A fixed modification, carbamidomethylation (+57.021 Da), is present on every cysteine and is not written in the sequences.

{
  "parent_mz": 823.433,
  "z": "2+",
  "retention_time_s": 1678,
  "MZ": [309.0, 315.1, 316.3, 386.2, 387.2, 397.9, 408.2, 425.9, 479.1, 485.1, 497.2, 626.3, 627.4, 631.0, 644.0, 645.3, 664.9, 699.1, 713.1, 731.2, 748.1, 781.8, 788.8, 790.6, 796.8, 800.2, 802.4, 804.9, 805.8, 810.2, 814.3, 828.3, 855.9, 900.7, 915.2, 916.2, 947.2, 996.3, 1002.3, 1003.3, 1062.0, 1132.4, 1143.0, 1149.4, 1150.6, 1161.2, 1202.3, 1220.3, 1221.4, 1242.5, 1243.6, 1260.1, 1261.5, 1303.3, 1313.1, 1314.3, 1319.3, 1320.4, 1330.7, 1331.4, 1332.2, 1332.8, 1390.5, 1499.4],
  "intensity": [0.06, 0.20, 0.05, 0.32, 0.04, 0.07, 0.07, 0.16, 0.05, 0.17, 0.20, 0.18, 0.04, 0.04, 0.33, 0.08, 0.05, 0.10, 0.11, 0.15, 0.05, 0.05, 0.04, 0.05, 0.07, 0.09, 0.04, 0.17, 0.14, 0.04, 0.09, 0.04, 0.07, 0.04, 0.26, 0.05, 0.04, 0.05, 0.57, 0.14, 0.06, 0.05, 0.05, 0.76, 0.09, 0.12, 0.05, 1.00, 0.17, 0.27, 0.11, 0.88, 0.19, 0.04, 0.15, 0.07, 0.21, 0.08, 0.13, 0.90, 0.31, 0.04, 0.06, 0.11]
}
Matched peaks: 315.1 = y3 +PAK | 386.2 = y4 +A | 485.1 = y5 +V | 699.1 = y7 +DV | 828.3 = y8 +E | 915.2 = y9 +S | 1002.3 = y10 +S | 1149.4 = y11 +F | 1220.3 = y12 +A | 1319.3 = y13 +V | 1390.5 = y14 +A | 425.9 = b5 | 497.2 = b6 +A | 644.0 = b7 +F | 731.2 = b8 +S | 947.2 = b10 +SE | 1161.2 = b12 +DV | 1260.1 = b13 +V | 1331.4 = b14 +A | 1499.4 = b16 +PA | 810.2 = y8-18 | 1132.4 = y11-17 | 1202.3 = y12-18 | 309.0 = b4-18 | 479.1 = b6-18 | 626.3 = b7-18 | 713.1 = b8-18 | 800.2 = b9-18 | 1242.5 = b13-18 | 397.9 = a5 | 814.3 = prec-18(2+) | 387.2 = y4 13C | 627.4 = b7-18 13C | 916.2 = y9 13C | 1003.3 = y10 13C | 1221.4 = y12 13C | 1243.6 = b13-18 13C | 1320.4 = y13 13C
Proposed peptide: GPTAVAFSSEDVVAPAK (confidence 0.99)
Calculated monoisotopic mass: 1644.8359 Da | Matched intensity: 79% | Bond coverage: 12 of 16 | Organism: Trichococcus patagoniensis | Precursor neutral mass: 1644.851 Da

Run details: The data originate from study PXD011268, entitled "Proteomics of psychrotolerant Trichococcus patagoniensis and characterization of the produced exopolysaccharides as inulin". This one is from Trichococcus patagoniensis. Cells lysed by French press; 40 µg protein run briefly on SDS gel, Coomassie stained, reduced and carbamidomethylated, cut into 4 slices, in-gel trypsin digestion; nanoLC–LTQ-Orbitrap XL MS/MS. The sample: strain: DSM 18806T; material: cells; treatment: growth at 0 °C; extract: French press lysate, in-gel tryptic digest; fraction: gel slice d. Peptides were generated by digestion with trypsin. Fragmentation mode: CID. Low-resolution MS/MS; allow 0.5 m/z on fragment masses.